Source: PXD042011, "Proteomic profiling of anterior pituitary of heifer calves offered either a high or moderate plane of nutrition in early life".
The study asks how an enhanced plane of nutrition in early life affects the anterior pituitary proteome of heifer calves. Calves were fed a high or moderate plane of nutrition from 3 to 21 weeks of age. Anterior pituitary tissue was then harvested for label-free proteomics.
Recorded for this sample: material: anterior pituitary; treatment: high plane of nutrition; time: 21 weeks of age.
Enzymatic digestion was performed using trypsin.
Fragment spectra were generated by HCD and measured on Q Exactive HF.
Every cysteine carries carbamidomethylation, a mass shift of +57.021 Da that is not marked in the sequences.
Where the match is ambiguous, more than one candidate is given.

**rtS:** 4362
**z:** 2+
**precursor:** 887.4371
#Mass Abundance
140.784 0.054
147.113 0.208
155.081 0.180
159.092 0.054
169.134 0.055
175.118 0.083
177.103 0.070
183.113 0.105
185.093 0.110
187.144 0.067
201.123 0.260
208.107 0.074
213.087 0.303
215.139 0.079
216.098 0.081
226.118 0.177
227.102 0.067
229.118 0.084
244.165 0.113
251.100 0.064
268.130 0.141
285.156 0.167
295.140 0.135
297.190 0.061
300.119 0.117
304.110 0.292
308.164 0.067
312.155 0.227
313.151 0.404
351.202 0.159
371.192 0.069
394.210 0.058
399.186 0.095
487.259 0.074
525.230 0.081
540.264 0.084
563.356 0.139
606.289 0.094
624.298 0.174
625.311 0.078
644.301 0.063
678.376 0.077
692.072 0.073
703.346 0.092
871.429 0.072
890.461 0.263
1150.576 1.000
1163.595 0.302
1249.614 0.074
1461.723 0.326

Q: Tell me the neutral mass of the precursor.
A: 1772.860 Da, found by subtracting 1.00728 from the m/z and multiplying the difference by 2.

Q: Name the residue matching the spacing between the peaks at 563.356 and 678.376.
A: The step is 115.020; aspartate (D) has residue mass 115.027 and matches it.

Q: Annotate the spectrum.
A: y1 (147.113) | y3 (351.202) | y5 (563.356) | y6 (678.376) | y8 (890.461) | y10 (1150.576) | y13 (1461.723) | b2 (155.081) | b3 (226.118) | b4 (313.151) | b6 (525.230) | b7 (624.298) | b3-H2O (208.107) | b4-H2O (295.140) | b7-H2O (606.289) | b8-H2O (703.346) | a4 (285.156) | internal SP (185.093) | internal DL-CO (201.123) | internal PD (213.087) | internal DL (229.118) | internal SPD (300.119) | internal PDV (312.155) | internal SPDV (399.186) | internal PDDLV (540.264)

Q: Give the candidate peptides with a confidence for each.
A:
1. GPASPDVPYPDDLVGFK (0.99)

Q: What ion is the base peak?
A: m/z 1150.576 = y10; the last 10 residues (PYPDDLVGFK), charge 1+.